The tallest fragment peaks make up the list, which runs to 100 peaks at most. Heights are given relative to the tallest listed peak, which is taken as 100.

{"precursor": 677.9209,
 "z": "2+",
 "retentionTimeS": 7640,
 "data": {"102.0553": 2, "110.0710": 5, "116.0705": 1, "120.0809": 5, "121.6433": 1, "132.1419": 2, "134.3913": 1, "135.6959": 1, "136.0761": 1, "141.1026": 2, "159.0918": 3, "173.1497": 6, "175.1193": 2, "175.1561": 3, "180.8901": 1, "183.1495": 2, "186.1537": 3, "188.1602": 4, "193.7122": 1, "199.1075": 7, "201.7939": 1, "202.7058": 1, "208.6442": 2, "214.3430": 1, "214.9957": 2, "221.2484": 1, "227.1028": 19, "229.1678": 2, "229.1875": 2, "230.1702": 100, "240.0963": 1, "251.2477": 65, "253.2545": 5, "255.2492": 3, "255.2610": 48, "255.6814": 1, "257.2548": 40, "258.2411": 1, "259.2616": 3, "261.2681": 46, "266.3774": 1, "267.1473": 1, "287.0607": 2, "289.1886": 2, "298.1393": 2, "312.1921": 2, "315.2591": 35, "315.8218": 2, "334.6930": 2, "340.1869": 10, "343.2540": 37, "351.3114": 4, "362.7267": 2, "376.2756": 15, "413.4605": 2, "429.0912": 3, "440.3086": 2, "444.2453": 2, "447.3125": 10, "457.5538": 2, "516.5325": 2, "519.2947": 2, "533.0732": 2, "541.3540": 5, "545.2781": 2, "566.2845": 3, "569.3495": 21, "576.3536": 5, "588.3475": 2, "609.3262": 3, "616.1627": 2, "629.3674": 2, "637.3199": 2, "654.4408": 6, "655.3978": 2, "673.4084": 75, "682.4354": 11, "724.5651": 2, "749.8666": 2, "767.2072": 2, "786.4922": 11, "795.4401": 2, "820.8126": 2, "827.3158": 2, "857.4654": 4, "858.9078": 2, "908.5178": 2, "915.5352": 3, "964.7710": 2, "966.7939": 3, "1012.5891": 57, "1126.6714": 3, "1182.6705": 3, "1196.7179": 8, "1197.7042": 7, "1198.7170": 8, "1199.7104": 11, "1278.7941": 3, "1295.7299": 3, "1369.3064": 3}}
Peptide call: [TMT6plex]-LPELPEAK[TMT6plex]
Conf.: secure
Calculated mass: 1353.8273 Da
Precursor error: -0.1 ppm
Cleavages seen: 7 of 7
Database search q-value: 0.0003
Observed mass: 1353.827 Da
Order not fixed by the main ion series: none
Matched peaks:
230.1702: intact tag
673.4084: y4
1012.5891: y7
343.2540: b1
315.2591: a1
569.3495: b3
376.2756: y1
786.4922: y5
682.4354: b4
447.3125: y2
340.1869: int(PEL)
654.4408: a4
541.3540: a3
576.3536: y3
915.5352: y6
566.2845: int(PELPE)
655.3978: y4-H2O
440.3086: b2
637.3199: int(PELPEA)
298.1393: int(PEA)
102.0553: imm E

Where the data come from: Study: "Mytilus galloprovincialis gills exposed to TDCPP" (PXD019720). Source species: Mytilus galloprovincialis. The enzyme used for digestion was trypsin. Spectra were acquired on LTQ Orbitrap Elite.